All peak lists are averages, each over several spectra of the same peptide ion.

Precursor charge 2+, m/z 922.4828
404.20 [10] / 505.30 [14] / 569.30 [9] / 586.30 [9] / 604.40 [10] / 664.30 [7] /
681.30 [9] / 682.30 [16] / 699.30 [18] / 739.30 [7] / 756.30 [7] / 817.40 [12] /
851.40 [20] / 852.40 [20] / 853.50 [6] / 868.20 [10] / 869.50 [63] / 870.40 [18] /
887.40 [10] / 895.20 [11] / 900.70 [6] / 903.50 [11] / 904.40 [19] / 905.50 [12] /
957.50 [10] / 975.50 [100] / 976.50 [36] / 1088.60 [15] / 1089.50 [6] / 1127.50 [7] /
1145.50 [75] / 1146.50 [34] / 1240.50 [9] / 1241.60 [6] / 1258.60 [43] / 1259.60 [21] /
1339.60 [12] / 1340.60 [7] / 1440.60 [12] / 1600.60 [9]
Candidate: GSEVNVIGIGTNVVTC[Carbamidomethyl]PK (0.99)
PTMs: carbamidomethylation on C16
Elemental formula: C78H134N22O27S
Share of listed intensity explained: 84%
Cleavages seen: 9 of 17
Peak identities: 404.20 y(3) | 505.30 y(4) | 604.40 y(5) | 817.40 y(7) | 975.50 y(9) | 1088.60 y(10) | 1145.50 y(11) | 1258.60 y(12) | 586.30 b(6) | 699.30 b(7) | 756.30 b(8) | 869.50 b(9) | 1240.50 b(13) | 1339.60 b(14) | 1440.60 b(15) | 1600.60 b(16) | 957.50 y(9)-H2O | 1127.50 y(11)-H2O | 569.30 b(6)-NH3 | 681.30 b(7)-H2O | 682.30 b(7)-NH3 | 739.30 b(8)-NH3 | 851.40 b(9)-H2O | 870.40 b(9) M+1 | 976.50 y(9) M+1 | 1089.50 y(10) M+1 | 1146.50 y(11) M+1 | 1259.60 y(12) M+1 | 1340.60 b(14) M+1

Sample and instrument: The sample is from Rattus norvegicus. MS2 fragmentation method: CID. Fragments were measured at unit resolution, so match them within 0.5 m/z.